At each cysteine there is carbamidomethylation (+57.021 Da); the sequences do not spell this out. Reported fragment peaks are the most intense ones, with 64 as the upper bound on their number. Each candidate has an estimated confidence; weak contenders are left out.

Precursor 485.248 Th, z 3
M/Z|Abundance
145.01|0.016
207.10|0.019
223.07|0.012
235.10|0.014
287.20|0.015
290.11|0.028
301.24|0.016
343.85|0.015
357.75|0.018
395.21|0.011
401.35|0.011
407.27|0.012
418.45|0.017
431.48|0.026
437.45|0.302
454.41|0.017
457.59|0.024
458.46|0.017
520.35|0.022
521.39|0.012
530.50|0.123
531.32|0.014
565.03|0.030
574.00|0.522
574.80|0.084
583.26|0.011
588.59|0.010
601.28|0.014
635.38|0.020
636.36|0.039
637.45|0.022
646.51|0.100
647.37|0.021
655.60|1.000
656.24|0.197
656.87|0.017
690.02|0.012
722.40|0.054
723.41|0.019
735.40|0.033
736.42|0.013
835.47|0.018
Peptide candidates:
  GSYSSHLSDLFIK, secure
Modifications: none
Molecular formula: C66H100N16O21
Theoretical neutral mass: 1452.7249 Da
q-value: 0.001
From protein: FMN-dependent NADH:quinone oxidoreductase (azoR, Q600K1)
Protein positions: 15-27
Species: Mesomycoplasma hyopneumoniae
Order not shown by the fragments: G1-S2, S5-L7, L10-K13
Explained peaks: [(290.11, "b3-18"), (437.45, "y11^3"), (520.35, "y4"), (530.50, "y9^2"), (565.03, "y10-18^2"), (574.00, "y10^2"), (635.38, "y5"), (646.51, "y11-18^2"), (655.60, "y11^2"), (722.40, "y6"), (723.41, "y6+i")]

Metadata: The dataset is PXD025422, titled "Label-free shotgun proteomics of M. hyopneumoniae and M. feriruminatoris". The study covers Mesomycoplasma hyopneumoniae 232 and Mycoplasma feriruminatoris. Recorded for this sample: strain: 232; material: cells; medium: Hayflick medium without glucose with 0.5% sodium pyruvate; time: 48 h growth. Digestion of the proteins employed trypsin. MS/MS on LTQ Orbitrap Velos, fragmentation by CID. Fragment tolerance: 0.5 m/z.